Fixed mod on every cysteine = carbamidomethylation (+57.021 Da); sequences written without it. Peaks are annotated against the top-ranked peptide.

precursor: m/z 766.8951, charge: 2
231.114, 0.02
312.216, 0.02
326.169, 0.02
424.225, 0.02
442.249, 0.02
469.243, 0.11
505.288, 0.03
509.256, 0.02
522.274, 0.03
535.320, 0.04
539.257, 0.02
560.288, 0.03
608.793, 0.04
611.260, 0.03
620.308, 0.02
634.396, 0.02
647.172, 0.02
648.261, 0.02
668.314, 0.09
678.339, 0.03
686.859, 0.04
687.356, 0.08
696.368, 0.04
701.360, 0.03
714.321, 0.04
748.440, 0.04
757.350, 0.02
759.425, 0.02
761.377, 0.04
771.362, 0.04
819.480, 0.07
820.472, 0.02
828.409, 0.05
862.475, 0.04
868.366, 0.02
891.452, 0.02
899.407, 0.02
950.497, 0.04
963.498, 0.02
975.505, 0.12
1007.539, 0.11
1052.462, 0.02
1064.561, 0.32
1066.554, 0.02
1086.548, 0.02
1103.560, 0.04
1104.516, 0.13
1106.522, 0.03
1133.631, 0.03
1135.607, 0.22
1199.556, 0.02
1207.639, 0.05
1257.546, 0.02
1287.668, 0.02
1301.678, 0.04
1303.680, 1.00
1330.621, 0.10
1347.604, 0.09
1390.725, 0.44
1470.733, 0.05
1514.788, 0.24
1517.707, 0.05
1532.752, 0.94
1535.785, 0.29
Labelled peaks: 535.32 [y5], 634.40 [y6], 748.44 [y7], 819.48 [y8], 1007.54 [y10], 1064.56 [y11], 1135.61 [y12], 1303.68 [y14], 1390.73 [y15], 469.24 [b6], 714.32 [b9], 899.41 [b11], 686.86 [y15-18^2+], 687.36 [y15-17^2+], 1199.56 [b14-17]
Plausible peptides: {"AASPAAGGMANVFAGIK": "very high"}
Molecular formula: C67H109N19O20S
Intensity explained: 45%
Backbone bonds with an ion: 9 of 16

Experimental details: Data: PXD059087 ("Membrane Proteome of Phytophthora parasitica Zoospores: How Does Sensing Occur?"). The sample under study is from Phytophthora nicotianae. Cleaved with trypsin. Which instrument? timsTOF Pro.